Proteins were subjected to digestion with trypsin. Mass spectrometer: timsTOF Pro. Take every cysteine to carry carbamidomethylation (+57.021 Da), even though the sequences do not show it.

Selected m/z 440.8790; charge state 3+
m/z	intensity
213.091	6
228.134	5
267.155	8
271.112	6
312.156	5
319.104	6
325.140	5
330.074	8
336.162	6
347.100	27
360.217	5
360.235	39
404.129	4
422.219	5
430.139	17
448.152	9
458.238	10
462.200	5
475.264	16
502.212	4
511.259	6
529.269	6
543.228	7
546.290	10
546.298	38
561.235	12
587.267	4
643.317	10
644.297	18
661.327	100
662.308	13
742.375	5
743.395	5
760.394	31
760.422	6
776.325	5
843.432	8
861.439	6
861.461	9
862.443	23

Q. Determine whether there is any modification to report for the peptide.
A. No, none to report.

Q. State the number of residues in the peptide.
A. Residue count: 12.

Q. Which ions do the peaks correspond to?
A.
| m/z | ion |
|---|---|
| 360.235 | y3 |
| 475.264 | y4 |
| 546.298 | y5 |
| 661.327 | y6 |
| 760.394 | y7 |
| 861.439 | y8 |
| 561.235 | b5 |
| 458.238 | y4-NH3 |
| 529.269 | y5-NH3 |
| 643.317 | y6-H2O |
| 644.297 | y6-NH3 |
| 742.375 | y7-H2O |
| 843.432 | y8-H2O |
| 422.219 | y8-H2O(2+) |
| 543.228 | b5-H2O |
| 347.100 | int CGE |
| 448.152 | int CGET |

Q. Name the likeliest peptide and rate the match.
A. LCGETVDADGKR
Est. probability: 99%

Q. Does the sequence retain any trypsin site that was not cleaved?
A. Missed cleavages: 1; C-terminal to K11.

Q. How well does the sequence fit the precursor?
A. The calculated m/z is 440.8786, so the error is +0.9 ppm.

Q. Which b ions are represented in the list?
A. b5.